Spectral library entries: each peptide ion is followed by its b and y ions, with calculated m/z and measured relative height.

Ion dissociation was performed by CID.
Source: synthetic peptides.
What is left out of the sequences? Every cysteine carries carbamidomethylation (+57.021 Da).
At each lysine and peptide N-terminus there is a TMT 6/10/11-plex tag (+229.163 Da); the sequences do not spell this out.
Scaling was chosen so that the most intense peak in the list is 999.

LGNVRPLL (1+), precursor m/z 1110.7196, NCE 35
342.239	11	y(3)
343.254	57	b(1)
400.276	45	b(2)
498.340	45	y(4)
514.319	409	b(3)
597.408	102	y(5)
613.387	397	b(4)
711.451	34	y(6)
768.473	91	y(7)
769.488	999	b(5)
866.541	34	b(6)
979.625	386	b(7)

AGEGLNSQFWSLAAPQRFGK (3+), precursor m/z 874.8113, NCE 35
301.207	37	b(1)
358.229	37	b(2)
376.276	111	y(1)
433.297	37	y(2)
481.293	74	y(6) 2+
487.271	111	b(3)
516.811	37	y(7) 2+
544.293	74	b(4)
552.330	37	y(8) 2+
580.366	74	y(3)
608.872	37	y(9) 2+
652.388	74	y(10) 2+
657.377	111	b(5)
745.427	111	y(11) 2+
771.420	148	b(6)
818.962	999	y(12) 2+
858.452	111	b(7)
926.507	111	y(14) 2+
961.578	296	y(6)
983.528	74	y(15) 2+
986.510	148	b(8)
1032.615	185	y(7)
1040.070	74	y(16) 2+
1068.581	333	y(17) 2+
1095.568	37	b(18) 2+
1103.652	148	y(8)
1124.079	111	b(19) 2+
1133.103	74	y(18) 2+
1133.579	259	b(9)
1161.613	259	y(19) 2+
1216.736	74	y(9)
1303.768	74	y(10)
1319.658	37	b(10)
1406.690	37	b(11)
1590.811	74	b(13)
1661.849	74	b(14)

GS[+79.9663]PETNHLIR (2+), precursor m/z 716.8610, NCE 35
287.192	50	b(1)
288.203	20	y(2)
377.222	10	y(6) 2+
401.287	20	y(3)
454.190	210	b(2)
490.270	10	y(8) 2+
516.721	20	b(7) 2+
538.346	70	y(4)
573.769	20	y(9) 2+
629.805	30	b(9) 2+
652.389	150	y(5)
680.285	100	b(4)
753.437	120	y(6)
895.376	20	b(6)
979.532	999	y(8)
1032.435	20	b(7)
1145.519	20	b(8)
1146.530	20	y(9)
1258.603	60	b(9)

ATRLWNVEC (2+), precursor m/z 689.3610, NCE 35
301.207	40	b(1)
308.091	20	y(2)
402.255	10	b(2)
407.159	30	y(3)
429.263	30	b(5) 2+
486.285	190	b(6) 2+
535.819	130	b(7) 2+
558.356	50	b(3)
600.340	999	b(8) 2+
671.440	110	b(4)
857.519	50	b(5)
971.562	60	b(6)
976.467	20	y(7)
1070.631	60	b(7)
1077.515	50	y(8)
1199.673	90	b(8)

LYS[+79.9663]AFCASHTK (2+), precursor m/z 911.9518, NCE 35
343.254	360	b(1)
376.276	450	y(1)
386.729	40	y(5) 2+
466.745	20	y(6) 2+
477.323	400	y(2)
506.318	549	b(2)
540.279	10	y(7) 2+
575.797	999	y(8) 2+
614.382	370	y(3)
659.297	270	y(9) 2+
673.316	50	b(3)
701.414	320	y(4)
724.318	769	b(10) 2+
740.828	80	y(10) 2+
744.353	30	b(4)
772.451	430	y(5)
891.422	410	b(5)
932.482	440	y(6)
1051.452	150	b(6)
1079.551	410	y(7)
1122.489	170	b(7)
1150.588	919	y(8)
1209.521	10	b(8)
1317.586	100	y(9)
1346.580	260	b(9)
1447.628	120	b(10)
1480.649	90	y(10)

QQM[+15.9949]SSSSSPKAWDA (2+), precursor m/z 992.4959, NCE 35
761.900	100	b(10) 2+
797.419	150	b(11) 2+
819.456	100	y(5)
890.459	150	b(12) 2+
916.509	300	y(6)
947.972	999	b(13) 2+
1264.637	50	y(10)

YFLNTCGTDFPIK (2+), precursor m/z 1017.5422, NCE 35
376.276	240	y(1)
393.234	120	b(1)
489.360	40	y(2)
540.302	180	b(2)
586.413	380	y(3)
653.386	170	b(3)
733.481	999	y(4)
767.429	200	b(4)
848.508	70	y(5)
868.477	100	b(5)
949.556	30	y(6)
1006.577	50	y(7)
1028.507	50	b(6)
1085.529	40	b(7)
1166.608	90	y(8)
1186.576	50	b(8)
1267.655	110	y(9)
1301.603	799	b(9)
1381.698	140	y(10)
1448.672	220	b(10)
1494.782	70	y(11)
1545.724	10	b(11)
1641.851	90	y(12)
1658.809	100	b(12)

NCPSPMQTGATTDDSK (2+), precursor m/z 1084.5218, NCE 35
344.213	120	b(1)
376.276	150	y(1)
463.308	999	y(2)
504.244	290	b(2)
578.335	609	y(3)
601.297	30	b(3)
688.329	290	b(4)
692.335	30	y(11) 2+
693.362	230	y(4)
740.861	30	y(12) 2+
794.409	150	y(5)
832.904	20	y(14) 2+
895.457	150	y(6)
912.919	40	y(15) 2+
916.422	130	b(6)
966.494	40	y(7)
1023.516	290	y(8)
1044.480	589	b(7)
1124.563	210	y(9)
1145.528	70	b(8)
1202.550	120	b(9)
1252.622	40	y(10)
1273.587	120	b(10)
1374.634	100	b(11)
1383.662	50	y(11)
1475.682	120	b(12)
1480.715	300	y(12)
1567.747	60	y(13)
1590.709	529	b(13)
1664.800	260	y(14)
1705.736	490	b(14)
1792.768	70	b(15)
1824.831	30	y(15)

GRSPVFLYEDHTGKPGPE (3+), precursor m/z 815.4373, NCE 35
245.113	40	y(2)
302.135	20	y(3)
363.727	10	b(5) 2+
399.187	150	y(4)
437.261	30	b(6) 2+
443.293	10	b(2)
457.761	10	y(7) 2+
493.803	70	b(7) 2+
526.290	90	y(8) 2+
530.325	10	b(3)
575.335	110	b(8) 2+
583.804	30	y(9) 2+
627.378	10	b(4)
639.856	110	b(9) 2+
648.325	30	y(10) 2+
697.369	999	b(10) 2+
726.446	90	b(5)
729.857	50	y(11) 2+
756.445	120	y(5)
765.899	300	b(11) 2+
786.399	70	y(12) 2+
844.933	90	b(13) 2+
859.933	20	y(13) 2+
873.514	50	b(6)
909.467	10	y(14) 2+
914.514	190	y(7)
957.994	60	y(15) 2+
986.598	100	b(7)
1001.510	50	y(16) 2+
1023.562	689	b(14) 2+
1051.573	220	y(8)
1072.089	30	b(15) 2+
1079.560	10	y(17) 2+
1100.599	40	b(16) 2+
1149.662	40	b(8)
1166.600	30	y(9)
1278.704	80	b(9)
1295.643	30	y(10)
1393.731	130	b(10)

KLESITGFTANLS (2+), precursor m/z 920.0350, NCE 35
565.863	40	b(6) 2+
587.428	30	b(1)
594.374	60	b(7) 2+
667.908	80	b(8) 2+
700.512	20	b(2)
709.352	120	y(7)
718.432	210	b(9) 2+
753.950	210	b(10) 2+
810.972	999	b(11) 2+
829.555	60	b(3)
867.514	879	b(12) 2+
1029.671	70	b(5)
1130.719	60	b(6)
1187.740	20	b(7)
1334.808	60	b(8)
1435.856	20	b(9)
1506.893	10	b(10)